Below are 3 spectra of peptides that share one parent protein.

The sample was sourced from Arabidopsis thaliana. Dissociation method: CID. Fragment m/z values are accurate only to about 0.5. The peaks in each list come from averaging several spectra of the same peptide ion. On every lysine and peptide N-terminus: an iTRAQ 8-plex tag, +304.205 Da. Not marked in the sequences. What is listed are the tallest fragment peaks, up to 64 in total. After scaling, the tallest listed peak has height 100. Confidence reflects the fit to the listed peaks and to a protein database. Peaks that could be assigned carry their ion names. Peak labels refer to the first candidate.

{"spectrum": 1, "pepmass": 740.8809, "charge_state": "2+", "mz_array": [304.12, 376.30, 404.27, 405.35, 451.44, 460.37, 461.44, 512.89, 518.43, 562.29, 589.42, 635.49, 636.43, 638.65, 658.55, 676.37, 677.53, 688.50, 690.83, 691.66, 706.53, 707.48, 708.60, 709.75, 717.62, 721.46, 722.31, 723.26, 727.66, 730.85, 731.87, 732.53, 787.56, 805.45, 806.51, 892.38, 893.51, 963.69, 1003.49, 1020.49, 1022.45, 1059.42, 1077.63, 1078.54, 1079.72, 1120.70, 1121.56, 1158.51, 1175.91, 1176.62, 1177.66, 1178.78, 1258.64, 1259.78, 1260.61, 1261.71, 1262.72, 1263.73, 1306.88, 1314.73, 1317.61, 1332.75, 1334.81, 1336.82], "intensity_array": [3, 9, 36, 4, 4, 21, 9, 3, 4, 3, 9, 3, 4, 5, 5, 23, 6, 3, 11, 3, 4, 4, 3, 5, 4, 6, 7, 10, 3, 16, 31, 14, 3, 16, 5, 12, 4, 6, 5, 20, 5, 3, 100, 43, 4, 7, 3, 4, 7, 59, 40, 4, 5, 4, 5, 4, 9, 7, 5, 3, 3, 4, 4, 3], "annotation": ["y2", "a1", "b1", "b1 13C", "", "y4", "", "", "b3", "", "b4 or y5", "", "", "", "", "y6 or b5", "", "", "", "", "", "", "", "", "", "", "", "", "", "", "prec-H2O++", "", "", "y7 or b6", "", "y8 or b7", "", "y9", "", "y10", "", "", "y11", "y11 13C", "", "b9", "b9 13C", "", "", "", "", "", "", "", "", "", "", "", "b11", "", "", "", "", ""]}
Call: VGGASESEVGER
Confidence: secure

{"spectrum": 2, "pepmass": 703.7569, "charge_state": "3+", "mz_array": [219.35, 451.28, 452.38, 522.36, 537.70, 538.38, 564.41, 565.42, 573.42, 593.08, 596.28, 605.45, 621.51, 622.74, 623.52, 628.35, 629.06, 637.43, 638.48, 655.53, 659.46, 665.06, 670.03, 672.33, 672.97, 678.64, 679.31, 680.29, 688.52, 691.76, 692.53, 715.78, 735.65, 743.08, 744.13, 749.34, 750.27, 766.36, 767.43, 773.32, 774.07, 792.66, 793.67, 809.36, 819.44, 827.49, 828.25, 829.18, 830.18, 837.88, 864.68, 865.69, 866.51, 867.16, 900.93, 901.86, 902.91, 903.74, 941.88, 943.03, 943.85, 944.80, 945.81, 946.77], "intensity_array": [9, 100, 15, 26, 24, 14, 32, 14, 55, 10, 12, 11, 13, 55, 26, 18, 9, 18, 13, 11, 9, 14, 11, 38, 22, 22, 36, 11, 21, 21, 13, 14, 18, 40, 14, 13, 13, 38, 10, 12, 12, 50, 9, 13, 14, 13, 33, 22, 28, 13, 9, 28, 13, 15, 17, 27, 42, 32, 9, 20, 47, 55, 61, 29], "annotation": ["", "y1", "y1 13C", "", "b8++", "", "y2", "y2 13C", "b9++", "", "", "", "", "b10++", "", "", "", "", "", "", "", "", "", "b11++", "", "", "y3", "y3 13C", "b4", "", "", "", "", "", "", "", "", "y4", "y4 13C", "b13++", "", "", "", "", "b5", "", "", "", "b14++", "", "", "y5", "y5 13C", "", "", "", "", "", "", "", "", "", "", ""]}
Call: VGINMAIAAVVSDLK
Confidence: secure

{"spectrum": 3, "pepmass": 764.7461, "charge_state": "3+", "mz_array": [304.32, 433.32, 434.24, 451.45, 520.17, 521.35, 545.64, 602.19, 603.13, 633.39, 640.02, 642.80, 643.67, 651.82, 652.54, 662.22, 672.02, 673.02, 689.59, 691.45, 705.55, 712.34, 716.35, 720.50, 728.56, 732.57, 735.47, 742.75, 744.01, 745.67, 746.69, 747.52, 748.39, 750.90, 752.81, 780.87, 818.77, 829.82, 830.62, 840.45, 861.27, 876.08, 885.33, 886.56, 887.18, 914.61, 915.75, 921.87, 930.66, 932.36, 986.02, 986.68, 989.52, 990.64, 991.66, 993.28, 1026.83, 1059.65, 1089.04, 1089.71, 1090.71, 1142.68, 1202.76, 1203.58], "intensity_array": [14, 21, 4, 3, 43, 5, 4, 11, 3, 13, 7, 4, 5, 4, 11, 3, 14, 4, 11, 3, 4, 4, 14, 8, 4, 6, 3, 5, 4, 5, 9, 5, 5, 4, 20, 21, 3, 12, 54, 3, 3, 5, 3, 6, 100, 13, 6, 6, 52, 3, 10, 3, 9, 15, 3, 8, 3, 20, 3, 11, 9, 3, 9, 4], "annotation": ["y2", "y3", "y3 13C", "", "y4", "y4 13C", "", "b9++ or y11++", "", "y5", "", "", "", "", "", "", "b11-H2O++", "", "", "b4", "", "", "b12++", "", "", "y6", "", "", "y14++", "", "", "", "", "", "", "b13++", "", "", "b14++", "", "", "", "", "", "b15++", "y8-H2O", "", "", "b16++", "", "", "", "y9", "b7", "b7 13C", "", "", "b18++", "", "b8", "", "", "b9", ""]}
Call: ASLDDLAVLTGAEVISEER
Confidence: secure

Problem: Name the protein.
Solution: Chaperonin CPN60-like 2, mitochondrial (At3g13860, Q93ZM7).

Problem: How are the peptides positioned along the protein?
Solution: VGINMAIAAVVSDLK (148-162), ASLDDLAVLTGAEVISEER (317-335), VGGASESEVGER (411-422).

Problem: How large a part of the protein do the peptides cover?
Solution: They cover 46 of 572 residues (8%).